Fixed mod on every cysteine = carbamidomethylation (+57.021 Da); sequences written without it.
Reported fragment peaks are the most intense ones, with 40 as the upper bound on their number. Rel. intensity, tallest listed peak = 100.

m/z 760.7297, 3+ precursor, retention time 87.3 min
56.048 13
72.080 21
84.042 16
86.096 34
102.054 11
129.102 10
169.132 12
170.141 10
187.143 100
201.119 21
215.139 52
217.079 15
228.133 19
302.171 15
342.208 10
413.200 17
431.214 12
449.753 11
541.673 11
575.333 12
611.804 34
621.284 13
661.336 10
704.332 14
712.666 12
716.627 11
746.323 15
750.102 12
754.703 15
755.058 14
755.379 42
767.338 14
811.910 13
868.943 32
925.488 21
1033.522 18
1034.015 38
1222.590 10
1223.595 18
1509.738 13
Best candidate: TLSELNITSVPTFHFFQNGK
Assignment confidence: 90%
Modifications: none; Calculated mass: 2279.1586 Da; Matched intensity: 68%; Protein match: Thioredoxin O1 (L484_009848, W9R4T1); Position in protein: 114-133; Measured neutral mass: 2279.167 Da; Residues whose order the peaks leave open: T1-L2, T8-S9, P11-K20
Ion assignments:
72.080 → imm(V)
86.096 → imm(L/I)
102.054 → imm(E)
129.102 → y1-H2O
187.143 → a2
215.139 → b2
228.133 → internal LN
302.171 → b3
413.200 → b4-H2O
431.214 → b4
611.804 → y10++
661.336 → y11++
755.058 → prec-NH3+++
755.379 → y13++
811.910 → y14++
868.943 → y15++
925.488 → y16++
1033.522 → y18++
1034.015 → y18++ isotope
1222.590 → y10
1509.738 → y13

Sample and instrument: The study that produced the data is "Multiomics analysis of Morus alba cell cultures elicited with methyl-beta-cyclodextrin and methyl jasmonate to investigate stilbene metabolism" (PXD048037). Organism: Morus alba. Sample details: material: suspension culture cells; extract: total protein, phenol extraction, tryptic digest. Protein digestion was performed with trypsin. Data were collected with CID fragmentation on 6550 iFunnel Q-TOF LC/MS.